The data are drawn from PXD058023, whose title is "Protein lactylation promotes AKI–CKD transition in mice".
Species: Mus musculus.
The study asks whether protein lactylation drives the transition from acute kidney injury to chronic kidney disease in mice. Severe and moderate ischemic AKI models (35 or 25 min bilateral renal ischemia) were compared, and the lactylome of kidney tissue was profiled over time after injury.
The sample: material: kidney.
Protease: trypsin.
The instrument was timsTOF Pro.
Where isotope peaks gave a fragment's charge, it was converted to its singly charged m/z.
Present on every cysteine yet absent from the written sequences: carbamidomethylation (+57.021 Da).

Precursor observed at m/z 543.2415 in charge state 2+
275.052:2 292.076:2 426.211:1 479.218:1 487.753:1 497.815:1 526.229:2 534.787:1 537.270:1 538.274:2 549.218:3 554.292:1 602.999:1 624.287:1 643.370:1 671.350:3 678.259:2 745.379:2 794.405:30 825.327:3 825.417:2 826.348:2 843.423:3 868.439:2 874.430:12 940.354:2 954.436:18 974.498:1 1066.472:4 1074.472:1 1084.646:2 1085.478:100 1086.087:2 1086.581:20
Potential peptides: {"MCGK(+72.02)EFNK": "70%", "other": "30%"}
Precursor neutral mass: 1084.468 Da
Assigned peaks: 292.08 is b2; 537.27 is y4; 549.22 is b4; 678.26 is b5; 794.41 is y6; 825.33 is b6; 954.44 is y7; 1085.48 is precursor